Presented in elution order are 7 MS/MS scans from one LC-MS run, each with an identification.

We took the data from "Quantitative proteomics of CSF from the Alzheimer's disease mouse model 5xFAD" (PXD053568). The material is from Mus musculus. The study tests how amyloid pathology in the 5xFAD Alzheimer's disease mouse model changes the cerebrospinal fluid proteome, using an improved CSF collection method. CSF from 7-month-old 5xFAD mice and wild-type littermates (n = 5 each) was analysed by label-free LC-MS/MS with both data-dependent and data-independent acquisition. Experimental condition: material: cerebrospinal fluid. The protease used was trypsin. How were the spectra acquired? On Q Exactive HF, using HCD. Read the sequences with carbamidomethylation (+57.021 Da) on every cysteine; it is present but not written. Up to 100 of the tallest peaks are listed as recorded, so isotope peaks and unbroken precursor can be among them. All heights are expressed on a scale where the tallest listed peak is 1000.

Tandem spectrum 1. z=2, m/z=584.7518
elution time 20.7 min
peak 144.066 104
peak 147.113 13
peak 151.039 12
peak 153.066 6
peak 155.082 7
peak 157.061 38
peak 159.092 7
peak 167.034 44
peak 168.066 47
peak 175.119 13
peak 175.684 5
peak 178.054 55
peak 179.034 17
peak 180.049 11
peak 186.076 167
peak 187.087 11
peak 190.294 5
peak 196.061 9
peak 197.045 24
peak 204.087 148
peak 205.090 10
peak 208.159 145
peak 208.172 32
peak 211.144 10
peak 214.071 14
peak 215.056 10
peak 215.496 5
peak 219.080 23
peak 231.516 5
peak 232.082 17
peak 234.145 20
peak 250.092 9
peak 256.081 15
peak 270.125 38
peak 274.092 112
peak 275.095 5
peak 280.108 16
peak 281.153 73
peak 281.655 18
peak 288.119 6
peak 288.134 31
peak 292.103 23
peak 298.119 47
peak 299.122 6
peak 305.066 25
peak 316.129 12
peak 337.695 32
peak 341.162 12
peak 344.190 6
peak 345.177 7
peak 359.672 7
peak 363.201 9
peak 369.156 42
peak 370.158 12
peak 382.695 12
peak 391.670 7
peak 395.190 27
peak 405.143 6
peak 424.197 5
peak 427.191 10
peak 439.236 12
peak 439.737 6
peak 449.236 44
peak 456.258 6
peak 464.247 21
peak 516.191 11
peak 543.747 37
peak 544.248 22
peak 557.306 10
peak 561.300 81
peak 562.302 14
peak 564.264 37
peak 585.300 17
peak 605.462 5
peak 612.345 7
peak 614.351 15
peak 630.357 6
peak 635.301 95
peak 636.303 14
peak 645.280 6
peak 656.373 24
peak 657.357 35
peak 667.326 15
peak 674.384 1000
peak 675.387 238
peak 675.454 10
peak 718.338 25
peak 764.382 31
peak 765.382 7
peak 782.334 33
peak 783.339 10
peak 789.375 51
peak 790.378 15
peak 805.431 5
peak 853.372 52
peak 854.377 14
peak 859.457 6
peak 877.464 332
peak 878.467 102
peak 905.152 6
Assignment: EWAM(ox)ADSQSK
Probability: 90%
Competing matches: none close
Peak identities: [(147.113, "y1"), (234.145, "y2"), (449.236, "y4"), (564.264, "y5"), (635.301, "y6"), (782.334, "y7"), (391.670, "y7²⁺"), (853.372, "y8"), (427.191, "y8²⁺"), (316.129, "b2"), (344.190, "y3-H2O"), (345.177, "y3-NH3"), (718.338, "y7-CH4SO"), (359.672, "y7-CH4SO²⁺"), (789.375, "y8-CH4SO"), (395.190, "y8-CH4SO²⁺"), (298.119, "b2-H2O"), (369.156, "b3-H2O"), (516.191, "b4-H2O"), (288.134, "a2"), (159.092, "imm. W"), (299.122, "b2-H2O iso1"), (370.158, "b3-H2O iso1"), (636.303, "y6 iso1"), (783.339, "y7 iso1"), (790.378, "y8-CH4SO iso1"), (854.377, "y8 iso1")]

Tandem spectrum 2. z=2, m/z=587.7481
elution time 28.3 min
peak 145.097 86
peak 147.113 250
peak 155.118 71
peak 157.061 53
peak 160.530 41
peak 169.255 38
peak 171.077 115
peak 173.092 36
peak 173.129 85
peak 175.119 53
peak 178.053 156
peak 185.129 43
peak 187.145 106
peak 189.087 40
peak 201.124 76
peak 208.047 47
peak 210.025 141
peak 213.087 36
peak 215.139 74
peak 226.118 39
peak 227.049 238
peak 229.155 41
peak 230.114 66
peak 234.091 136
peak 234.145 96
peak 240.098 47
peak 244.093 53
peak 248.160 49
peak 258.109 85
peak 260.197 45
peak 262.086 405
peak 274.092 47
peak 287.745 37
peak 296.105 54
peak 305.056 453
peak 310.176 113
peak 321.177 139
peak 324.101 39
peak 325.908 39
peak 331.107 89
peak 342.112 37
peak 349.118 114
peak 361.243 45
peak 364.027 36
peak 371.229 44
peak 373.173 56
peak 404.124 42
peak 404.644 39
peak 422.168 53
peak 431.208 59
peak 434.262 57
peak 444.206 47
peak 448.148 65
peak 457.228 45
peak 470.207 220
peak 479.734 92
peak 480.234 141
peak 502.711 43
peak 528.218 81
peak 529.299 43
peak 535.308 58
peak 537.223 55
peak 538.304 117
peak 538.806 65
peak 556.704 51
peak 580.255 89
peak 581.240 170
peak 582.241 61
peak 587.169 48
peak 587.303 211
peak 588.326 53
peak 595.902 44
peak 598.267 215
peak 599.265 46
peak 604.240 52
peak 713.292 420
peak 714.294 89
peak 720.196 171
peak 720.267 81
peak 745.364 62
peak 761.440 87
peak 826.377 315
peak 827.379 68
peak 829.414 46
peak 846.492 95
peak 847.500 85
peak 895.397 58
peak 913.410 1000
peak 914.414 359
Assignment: TCSLDQCYK
Probability: 99%
Competing matches: none close
Peak identities: [(147.113, "y1"), (310.176, "y2"), (470.207, "y3"), (598.267, "y4"), (713.292, "y5"), (826.377, "y6"), (913.410, "y7"), (537.223, "y8²⁺"), (262.086, "b2"), (349.118, "b3"), (580.255, "y4-H2O"), (581.240, "y4-NH3"), (895.397, "y7-H2O"), (528.218, "y8-H2O²⁺"), (331.107, "b3-H2O"), (234.091, "a2"), (173.129, "internal-SL-CO"), (201.124, "internal-SL"), (244.093, "internal-DQ"), (296.105, "internal-CY-CO"), (324.101, "internal-CY"), (404.124, "internal-DQC"), (444.206, "internal-SLDQ"), (582.241, "y4-NH3 iso1"), (599.265, "y4 iso1"), (714.294, "y5 iso1"), (827.379, "y6 iso1"), (914.414, "y7 iso1")]

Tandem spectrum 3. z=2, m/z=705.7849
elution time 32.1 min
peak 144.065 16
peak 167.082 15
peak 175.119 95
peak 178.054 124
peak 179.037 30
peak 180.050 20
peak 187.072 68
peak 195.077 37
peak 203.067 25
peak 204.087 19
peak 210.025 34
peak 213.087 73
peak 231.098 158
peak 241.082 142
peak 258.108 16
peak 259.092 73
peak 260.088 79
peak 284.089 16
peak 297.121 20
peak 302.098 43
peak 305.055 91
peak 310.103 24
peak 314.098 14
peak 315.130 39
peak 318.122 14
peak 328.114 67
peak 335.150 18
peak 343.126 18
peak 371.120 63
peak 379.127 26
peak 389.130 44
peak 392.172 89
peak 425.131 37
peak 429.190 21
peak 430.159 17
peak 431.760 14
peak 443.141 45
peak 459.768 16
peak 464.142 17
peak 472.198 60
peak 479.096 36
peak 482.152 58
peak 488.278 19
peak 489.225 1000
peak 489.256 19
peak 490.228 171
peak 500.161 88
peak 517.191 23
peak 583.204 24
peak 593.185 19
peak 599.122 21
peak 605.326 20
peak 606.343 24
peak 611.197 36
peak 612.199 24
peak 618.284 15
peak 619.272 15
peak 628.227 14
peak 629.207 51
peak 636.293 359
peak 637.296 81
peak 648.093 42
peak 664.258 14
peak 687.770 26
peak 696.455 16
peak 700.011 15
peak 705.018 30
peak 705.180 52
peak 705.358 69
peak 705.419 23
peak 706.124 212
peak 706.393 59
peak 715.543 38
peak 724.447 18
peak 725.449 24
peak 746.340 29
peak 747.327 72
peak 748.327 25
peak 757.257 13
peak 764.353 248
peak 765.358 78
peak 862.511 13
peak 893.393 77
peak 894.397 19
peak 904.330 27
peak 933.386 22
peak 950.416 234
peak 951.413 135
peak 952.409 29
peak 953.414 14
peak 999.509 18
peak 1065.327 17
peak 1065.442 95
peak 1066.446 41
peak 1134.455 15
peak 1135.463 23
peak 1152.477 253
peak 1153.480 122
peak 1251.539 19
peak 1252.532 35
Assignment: EESDGEQFPGCR
Probability: 99%
Competing matches: none close
Peak identities: [(175.119, "y1"), (335.150, "y2"), (392.172, "y3"), (489.225, "y4"), (636.293, "y5"), (764.353, "y6"), (893.393, "y7"), (950.416, "y8"), (1065.442, "y9"), (1152.477, "y10"), (259.092, "b2"), (318.122, "y2-NH3"), (472.198, "y4-NH3"), (619.272, "y5-NH3"), (747.327, "y6-NH3"), (933.386, "y8-NH3"), (1134.455, "y10-H2O"), (241.082, "b2-H2O"), (328.114, "b3-H2O"), (443.141, "b4-H2O"), (500.161, "b5-H2O"), (629.207, "b6-H2O"), (904.330, "b8-H2O"), (231.098, "a2"), (187.072, "internal-GE"), (203.067, "internal-SD"), (258.108, "internal-EQ"), (260.088, "internal-SDG"), (284.089, "internal-DGE-H2O"), (297.121, "internal-GEQ-H2O"), (302.098, "internal-DGE"), (315.130, "internal-GEQ"), (389.130, "internal-ESDG"), (430.159, "internal-DGEQ"), (490.228, "y4 iso1"), (637.296, "y5 iso1"), (748.327, "y6-NH3 iso1"), (765.358, "y6 iso1"), (894.397, "y7 iso1"), (951.413, "y8 iso1"), (952.409, "y8 iso2"), (953.414, "y8 iso3"), (1066.446, "y9 iso1"), (1153.480, "y10 iso1")]

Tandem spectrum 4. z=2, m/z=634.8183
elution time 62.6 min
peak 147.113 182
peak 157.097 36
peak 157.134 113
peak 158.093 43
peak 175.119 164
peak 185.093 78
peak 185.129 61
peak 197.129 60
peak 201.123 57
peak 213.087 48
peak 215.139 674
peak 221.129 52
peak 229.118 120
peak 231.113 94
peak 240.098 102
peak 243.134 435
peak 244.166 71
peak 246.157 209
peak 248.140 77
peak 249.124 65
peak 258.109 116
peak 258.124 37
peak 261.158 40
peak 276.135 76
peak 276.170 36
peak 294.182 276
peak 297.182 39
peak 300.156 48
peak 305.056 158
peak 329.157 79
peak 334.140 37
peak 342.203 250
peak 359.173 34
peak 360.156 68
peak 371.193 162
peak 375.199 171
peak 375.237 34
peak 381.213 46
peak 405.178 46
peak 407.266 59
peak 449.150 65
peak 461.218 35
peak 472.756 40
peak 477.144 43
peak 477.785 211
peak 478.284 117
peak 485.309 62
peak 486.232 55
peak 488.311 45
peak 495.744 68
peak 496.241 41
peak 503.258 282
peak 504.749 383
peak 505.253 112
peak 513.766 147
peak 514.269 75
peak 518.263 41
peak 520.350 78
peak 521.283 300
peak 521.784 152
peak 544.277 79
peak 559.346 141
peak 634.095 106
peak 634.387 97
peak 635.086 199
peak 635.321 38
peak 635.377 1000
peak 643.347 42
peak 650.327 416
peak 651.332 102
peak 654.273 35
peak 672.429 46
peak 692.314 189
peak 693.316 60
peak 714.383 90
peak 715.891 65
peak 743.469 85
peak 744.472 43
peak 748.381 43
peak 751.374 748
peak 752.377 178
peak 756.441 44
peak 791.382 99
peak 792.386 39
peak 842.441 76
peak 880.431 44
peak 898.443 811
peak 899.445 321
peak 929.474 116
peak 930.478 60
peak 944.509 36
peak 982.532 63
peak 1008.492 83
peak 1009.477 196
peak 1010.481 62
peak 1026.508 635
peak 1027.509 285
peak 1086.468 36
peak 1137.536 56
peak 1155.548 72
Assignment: LEQFTFQEAR
Probability: 99%
Competing matches: none close
Peak identities: [(175.119, "y1"), (246.157, "y2"), (375.199, "y3"), (503.258, "y4"), (650.327, "y5"), (751.374, "y6"), (898.443, "y7"), (1026.508, "y8"), (1155.548, "y9"), (243.134, "b2"), (371.193, "b3"), (518.263, "b4"), (158.093, "y1-NH3"), (486.232, "y4-NH3"), (880.431, "y7-H2O"), (1008.492, "y8-H2O"), (1009.477, "y8-NH3"), (504.749, "y8-H2O²⁺"), (1137.536, "y9-H2O"), (215.139, "a2"), (221.129, "internal-FT-CO"), (231.113, "internal-FT-H2O"), (240.098, "internal-EQ-H2O"), (248.140, "internal-QF-CO"), (249.124, "internal-FT"), (258.109, "internal-EQ"), (276.135, "internal-QF"), (405.178, "internal-EQF"), (505.253, "y8-H2O²⁺ iso1"), (651.332, "y5 iso1"), (752.377, "y6 iso1"), (899.445, "y7 iso1"), (1010.481, "y8-NH3 iso1"), (1027.509, "y8 iso1")]

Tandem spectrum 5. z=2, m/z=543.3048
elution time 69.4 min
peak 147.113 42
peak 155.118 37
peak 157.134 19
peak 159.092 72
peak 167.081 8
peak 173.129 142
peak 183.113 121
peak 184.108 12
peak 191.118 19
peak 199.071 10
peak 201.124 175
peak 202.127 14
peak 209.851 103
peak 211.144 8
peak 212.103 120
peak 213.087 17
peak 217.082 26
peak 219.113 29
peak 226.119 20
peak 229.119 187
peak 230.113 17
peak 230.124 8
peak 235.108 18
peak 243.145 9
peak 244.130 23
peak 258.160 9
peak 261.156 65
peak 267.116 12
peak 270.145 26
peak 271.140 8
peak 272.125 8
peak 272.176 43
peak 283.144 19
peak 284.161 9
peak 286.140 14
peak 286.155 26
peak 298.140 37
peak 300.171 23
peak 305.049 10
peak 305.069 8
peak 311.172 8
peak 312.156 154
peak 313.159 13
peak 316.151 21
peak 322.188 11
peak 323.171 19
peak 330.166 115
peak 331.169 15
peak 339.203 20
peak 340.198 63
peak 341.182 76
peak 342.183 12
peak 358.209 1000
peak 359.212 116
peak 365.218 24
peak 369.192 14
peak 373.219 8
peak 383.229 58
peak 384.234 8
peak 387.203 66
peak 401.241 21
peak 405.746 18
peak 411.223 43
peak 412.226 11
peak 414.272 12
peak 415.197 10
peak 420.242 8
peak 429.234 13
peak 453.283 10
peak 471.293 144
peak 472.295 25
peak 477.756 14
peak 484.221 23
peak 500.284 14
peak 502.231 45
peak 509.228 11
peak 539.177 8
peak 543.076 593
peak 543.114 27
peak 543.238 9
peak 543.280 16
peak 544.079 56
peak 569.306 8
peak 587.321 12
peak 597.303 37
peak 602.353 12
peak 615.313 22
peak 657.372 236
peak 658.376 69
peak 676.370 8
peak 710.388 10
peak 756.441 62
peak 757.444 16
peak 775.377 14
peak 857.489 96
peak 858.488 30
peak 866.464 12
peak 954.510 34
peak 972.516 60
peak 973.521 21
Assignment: LDTVWIPNK
Probability: 99%
Competing matches: none close
Peak identities: [(147.113, "y1"), (261.156, "y2"), (358.209, "y3"), (471.293, "y4"), (657.372, "y5"), (756.441, "y6"), (857.489, "y7"), (972.516, "y8"), (229.119, "b2"), (330.166, "b3"), (429.234, "b4"), (615.313, "b5"), (243.145, "y2-H2O"), (244.130, "y2-NH3"), (340.198, "y3-H2O"), (341.182, "y3-NH3"), (453.283, "y4-H2O"), (420.242, "y7-H2O²⁺"), (954.510, "y8-H2O"), (477.756, "y8-H2O²⁺"), (312.156, "b3-H2O"), (411.223, "b4-H2O"), (597.303, "b5-H2O"), (710.388, "b6-H2O"), (201.124, "a2"), (401.241, "a4"), (587.321, "a5"), (184.108, "internal-PN-CO"), (199.071, "internal-DT-H2O"), (211.144, "internal-IP"), (212.103, "internal-PN"), (217.082, "internal-DT"), (258.160, "internal-VW-CO"), (272.176, "internal-WI-CO"), (286.155, "internal-VW"), (298.140, "internal-DTV-H2O"), (300.171, "internal-WI"), (316.151, "internal-DTV"), (369.192, "internal-TVW-H2O"), (387.203, "internal-TVW"), (500.284, "internal-TVWI"), (502.231, "internal-DTVW"), (159.092, "imm. W"), (202.127, "a2 iso1"), (230.124, "b2 iso1"), (313.159, "b3-H2O iso1"), (331.169, "b3 iso1"), (342.183, "y3-NH3 iso1"), (359.212, "y3 iso1"), (412.226, "b4-H2O iso1"), (472.295, "y4 iso1"), (658.376, "y5 iso1"), (757.444, "y6 iso1"), (858.488, "y7 iso1"), (973.521, "y8 iso1")]

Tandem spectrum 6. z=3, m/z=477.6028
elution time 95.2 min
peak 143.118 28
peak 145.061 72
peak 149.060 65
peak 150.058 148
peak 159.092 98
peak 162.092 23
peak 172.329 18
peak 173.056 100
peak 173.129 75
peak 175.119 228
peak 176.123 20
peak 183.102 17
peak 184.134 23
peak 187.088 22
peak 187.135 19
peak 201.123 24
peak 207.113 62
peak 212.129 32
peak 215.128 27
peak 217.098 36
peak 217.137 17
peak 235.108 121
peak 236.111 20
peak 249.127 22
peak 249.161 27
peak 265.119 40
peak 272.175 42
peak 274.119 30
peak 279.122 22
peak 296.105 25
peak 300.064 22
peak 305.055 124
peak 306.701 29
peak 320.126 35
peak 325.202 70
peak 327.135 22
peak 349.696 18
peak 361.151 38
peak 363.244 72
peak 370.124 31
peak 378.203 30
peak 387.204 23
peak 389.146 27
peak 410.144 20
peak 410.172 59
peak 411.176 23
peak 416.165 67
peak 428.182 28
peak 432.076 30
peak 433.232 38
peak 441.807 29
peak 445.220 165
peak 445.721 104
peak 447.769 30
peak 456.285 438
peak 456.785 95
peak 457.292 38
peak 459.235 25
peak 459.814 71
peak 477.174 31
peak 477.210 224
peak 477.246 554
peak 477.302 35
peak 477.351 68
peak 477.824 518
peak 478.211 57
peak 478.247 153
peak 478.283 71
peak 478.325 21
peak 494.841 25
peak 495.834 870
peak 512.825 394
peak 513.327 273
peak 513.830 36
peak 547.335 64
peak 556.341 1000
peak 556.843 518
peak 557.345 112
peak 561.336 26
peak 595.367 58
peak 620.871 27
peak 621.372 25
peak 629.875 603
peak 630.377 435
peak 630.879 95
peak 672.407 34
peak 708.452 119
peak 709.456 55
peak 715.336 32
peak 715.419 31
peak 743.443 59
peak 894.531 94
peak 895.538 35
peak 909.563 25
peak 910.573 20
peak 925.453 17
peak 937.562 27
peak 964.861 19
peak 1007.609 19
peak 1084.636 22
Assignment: GDFSLWLRPALR
Probability: 99%
Competing matches: none close
Peak identities: [(175.119, "y1"), (306.701, "y5²⁺"), (363.244, "y6²⁺"), (512.825, "y8²⁺"), (556.341, "y9²⁺"), (629.875, "y10²⁺"), (173.056, "b2"), (320.126, "b3"), (595.367, "y5-NH3"), (708.452, "y6-NH3"), (894.531, "y7-NH3"), (447.769, "y7-NH3²⁺"), (1007.609, "y8-NH3"), (547.335, "y9-H2O²⁺"), (620.871, "y10-H2O²⁺"), (389.146, "b4-H2O"), (145.061, "a2"), (173.129, "internal-SL-CO"), (201.123, "internal-SL"), (207.113, "internal-FS-CO"), (217.098, "internal-FS-H2O"), (235.108, "internal-FS"), (387.204, "internal-SLW"), (159.092, "imm. W"), (176.123, "y1 iso1"), (236.111, "internal-FS iso1"), (513.327, "y8²⁺ iso1"), (513.830, "y8²⁺ iso2"), (556.843, "y9²⁺ iso1"), (557.345, "y9²⁺ iso2"), (621.372, "y10-H2O²⁺ iso1"), (630.377, "y10²⁺ iso1"), (630.879, "y10²⁺ iso2"), (709.456, "y6-NH3 iso1"), (895.538, "y7-NH3 iso1")]

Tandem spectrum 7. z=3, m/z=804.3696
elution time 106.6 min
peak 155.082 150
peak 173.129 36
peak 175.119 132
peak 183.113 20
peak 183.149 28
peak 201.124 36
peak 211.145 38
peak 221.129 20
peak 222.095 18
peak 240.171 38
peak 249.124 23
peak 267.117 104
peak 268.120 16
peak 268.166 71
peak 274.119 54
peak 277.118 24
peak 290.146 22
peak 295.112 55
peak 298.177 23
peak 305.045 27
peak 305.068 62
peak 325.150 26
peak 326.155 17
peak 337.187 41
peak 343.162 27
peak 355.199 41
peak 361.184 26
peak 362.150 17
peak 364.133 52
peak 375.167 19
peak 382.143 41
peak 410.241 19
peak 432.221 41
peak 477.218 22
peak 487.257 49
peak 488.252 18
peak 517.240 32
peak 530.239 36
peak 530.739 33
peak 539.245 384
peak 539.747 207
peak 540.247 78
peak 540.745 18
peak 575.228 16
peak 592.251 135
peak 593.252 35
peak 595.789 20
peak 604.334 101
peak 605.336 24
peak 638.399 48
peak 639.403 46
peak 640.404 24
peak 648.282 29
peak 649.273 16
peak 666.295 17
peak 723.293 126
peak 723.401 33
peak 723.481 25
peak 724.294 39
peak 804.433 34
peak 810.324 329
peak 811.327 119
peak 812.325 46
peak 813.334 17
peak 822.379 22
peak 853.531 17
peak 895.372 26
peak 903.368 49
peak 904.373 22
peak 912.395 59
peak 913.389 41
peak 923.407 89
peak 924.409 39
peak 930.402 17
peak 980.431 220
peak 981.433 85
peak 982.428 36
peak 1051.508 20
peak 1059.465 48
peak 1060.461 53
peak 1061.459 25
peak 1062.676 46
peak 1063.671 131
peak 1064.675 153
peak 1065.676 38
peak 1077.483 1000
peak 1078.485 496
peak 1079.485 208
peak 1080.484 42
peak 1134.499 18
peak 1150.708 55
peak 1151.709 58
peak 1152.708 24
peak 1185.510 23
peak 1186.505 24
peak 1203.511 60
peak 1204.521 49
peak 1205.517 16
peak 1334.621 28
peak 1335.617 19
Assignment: MYSINGYTFGSLPGLSMCAADR
Probability: 99%
Competing matches: none close
Peak identities: [(175.119, "y1"), (290.146, "y2"), (361.184, "y3"), (432.221, "y4"), (592.251, "y5"), (723.293, "y6"), (362.150, "y6²⁺"), (810.324, "y7"), (923.407, "y8"), (980.431, "y9"), (539.245, "y10²⁺"), (595.789, "y11²⁺"), (295.112, "b2"), (382.143, "b3"), (666.295, "b6"), (930.402, "b8"), (1077.483, "b9"), (1134.499, "b10"), (1334.621, "b12"), (575.228, "y5-NH3"), (530.239, "y10-H2O²⁺"), (364.133, "b3-H2O"), (477.218, "b4-H2O"), (648.282, "b6-H2O"), (912.395, "b8-H2O"), (1059.465, "b9-H2O"), (1203.511, "b11-H2O"), (267.117, "a2"), (155.082, "internal-PG"), (173.129, "internal-SI-CO"), (183.113, "internal-SI-H2O"), (183.149, "internal-LP-CO"), (201.124, "internal-SI"), (211.145, "internal-LP"), (221.129, "internal-TF-CO"), (249.124, "internal-TF"), (268.166, "internal-LPG"), (298.177, "internal-SLP"), (355.199, "internal-GSLP"), (268.120, "a2 iso1"), (530.739, "y10-H2O²⁺ iso1"), (539.747, "y10²⁺ iso1"), (540.247, "y10²⁺ iso2"), (540.745, "y10²⁺ iso3"), (593.252, "y5 iso1"), (724.294, "y6 iso1"), (811.327, "y7 iso1"), (812.325, "y7 iso2"), (813.334, "y7 iso3"), (924.409, "y8 iso1"), (981.433, "y9 iso1"), (982.428, "y9 iso2"), (1060.461, "b9-H2O iso1"), (1061.459, "b9-H2O iso2"), (1078.485, "b9 iso1"), (1079.485, "b9 iso2"), (1080.484, "b9 iso3"), (1204.521, "b11-H2O iso1"), (1205.517, "b11-H2O iso2"), (1335.617, "b12 iso1")]